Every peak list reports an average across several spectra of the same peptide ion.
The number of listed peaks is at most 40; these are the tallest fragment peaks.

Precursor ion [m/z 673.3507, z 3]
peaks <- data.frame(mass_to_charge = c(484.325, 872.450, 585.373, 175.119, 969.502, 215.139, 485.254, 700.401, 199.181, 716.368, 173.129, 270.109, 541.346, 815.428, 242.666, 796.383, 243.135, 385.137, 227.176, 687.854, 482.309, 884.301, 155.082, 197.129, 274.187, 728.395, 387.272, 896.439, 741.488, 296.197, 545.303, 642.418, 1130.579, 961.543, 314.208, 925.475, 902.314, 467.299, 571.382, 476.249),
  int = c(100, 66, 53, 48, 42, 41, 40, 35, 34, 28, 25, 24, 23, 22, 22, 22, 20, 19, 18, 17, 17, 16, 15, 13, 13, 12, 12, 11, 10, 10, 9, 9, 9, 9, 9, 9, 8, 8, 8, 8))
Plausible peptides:
#1 LLSLC[+57.0215]GPFDDNIKQLER, probability 99%
PTMs: carbamidomethylation on C5
Theoretical neutral mass: 2017.0303 Da
From protein: PhoH-like protein (ybeZ, P0A9K3)
Residues whose order the peaks leave open: P7-F8, D9-K13, Q14-E16
Fragment annotation: 175.119 -> y(1), 199.181 -> a(2), 716.368 -> y(12)^2+, 796.383 -> y(13)^2+, 227.176 -> b(2), 687.854 -> y(11)^2+, 896.439 -> y(15)^2+, 296.197 -> b(3)-H2O, 545.303 -> y(4), 1130.579 -> y(9), 314.208 -> b(3)

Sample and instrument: The sample was taken from Escherichia coli. Tandem mass spectra were obtained by HCD.